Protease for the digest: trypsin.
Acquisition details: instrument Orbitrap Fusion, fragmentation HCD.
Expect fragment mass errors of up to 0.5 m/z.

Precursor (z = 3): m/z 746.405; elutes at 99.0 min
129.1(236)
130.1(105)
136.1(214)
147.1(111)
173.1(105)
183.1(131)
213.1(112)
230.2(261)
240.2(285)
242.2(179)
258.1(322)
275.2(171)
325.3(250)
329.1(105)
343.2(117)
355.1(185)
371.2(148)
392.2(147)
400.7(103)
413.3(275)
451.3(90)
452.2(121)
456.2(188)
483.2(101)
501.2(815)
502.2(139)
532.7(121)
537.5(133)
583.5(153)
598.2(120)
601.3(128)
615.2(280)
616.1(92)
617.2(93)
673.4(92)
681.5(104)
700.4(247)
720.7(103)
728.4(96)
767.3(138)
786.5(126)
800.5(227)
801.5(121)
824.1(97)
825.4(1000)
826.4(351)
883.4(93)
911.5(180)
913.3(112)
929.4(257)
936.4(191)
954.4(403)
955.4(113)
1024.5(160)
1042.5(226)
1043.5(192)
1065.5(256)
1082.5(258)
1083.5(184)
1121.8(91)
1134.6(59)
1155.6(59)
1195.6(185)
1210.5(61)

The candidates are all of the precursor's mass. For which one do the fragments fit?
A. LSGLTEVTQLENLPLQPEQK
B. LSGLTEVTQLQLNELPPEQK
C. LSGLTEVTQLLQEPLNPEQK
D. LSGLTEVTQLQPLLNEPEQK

Option C: LSGLTEVTQLLQEPLNPEQK. b and y ions matched to peaks: 13 for A, 14 for B, 20 for C and 13 for D.

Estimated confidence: confident, 99%
Annotation: y1 147.1, y2 275.2, y4 501.2, y5 615.2, y6 728.4, y7 825.4, y7++ 413.3, y8 954.4, y9 1082.5, y10 1195.6, y15++ 883.4, b3 258.1, b4 371.2, b6 601.3, b7 700.4, b9 929.4, b10 1042.5, b11 1155.6, y1-H2O 129.1, y4-H2O 483.2, y9-NH3 1065.5, b2-H2O 183.1, b3-H2O 240.2, b9-H2O 911.5, b10-H2O 1024.5, a2 173.1, a3 230.2, a4 343.2, y5-NH3 or y10++ 598.2, y4 iso1 502.2, y5 iso1 616.1, y7 iso1 826.4, y8 iso1 955.4, y9 iso1 1083.5